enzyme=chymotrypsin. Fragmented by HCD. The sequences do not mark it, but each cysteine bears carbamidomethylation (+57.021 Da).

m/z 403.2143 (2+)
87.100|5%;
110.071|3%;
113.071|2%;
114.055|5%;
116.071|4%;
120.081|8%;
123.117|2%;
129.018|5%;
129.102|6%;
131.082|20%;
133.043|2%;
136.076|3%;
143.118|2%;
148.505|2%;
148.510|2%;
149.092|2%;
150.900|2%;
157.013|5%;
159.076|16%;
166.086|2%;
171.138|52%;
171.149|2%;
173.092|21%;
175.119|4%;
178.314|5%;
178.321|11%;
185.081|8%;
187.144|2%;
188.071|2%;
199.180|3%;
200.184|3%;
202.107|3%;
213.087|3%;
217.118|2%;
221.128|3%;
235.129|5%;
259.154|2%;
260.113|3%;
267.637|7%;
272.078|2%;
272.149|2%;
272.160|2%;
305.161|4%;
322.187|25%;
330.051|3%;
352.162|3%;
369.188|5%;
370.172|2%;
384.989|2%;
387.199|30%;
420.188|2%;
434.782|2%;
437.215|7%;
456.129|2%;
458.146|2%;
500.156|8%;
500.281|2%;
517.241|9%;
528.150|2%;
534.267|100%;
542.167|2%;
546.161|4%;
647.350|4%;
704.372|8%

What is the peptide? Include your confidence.
TGIPDRF
Chance of being right: 99%

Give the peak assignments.
y1 = 166.086, y2 = 322.187, y3 = 437.215, y4 = 534.267, y4++ = 267.637, y5 = 647.350, y6 = 704.372, b2 = 159.076, b3 = 272.160, y2-NH3 = 305.161, y3-NH3 = 420.188, y4-NH3 = 517.241, a2 = 131.082, internal-PD = 213.087, internal-PDR = 369.188, F immonium = 120.081

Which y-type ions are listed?
y1, y2, y3, y4, y5 and y6.

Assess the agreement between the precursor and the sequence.
We calculate m/z 403.2138, so the error is +1.3 ppm.

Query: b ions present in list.
b2 and b3.

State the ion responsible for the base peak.
Ion y4 is the peak at m/z 534.267: the last 4 residues (PDRF), charge 1+.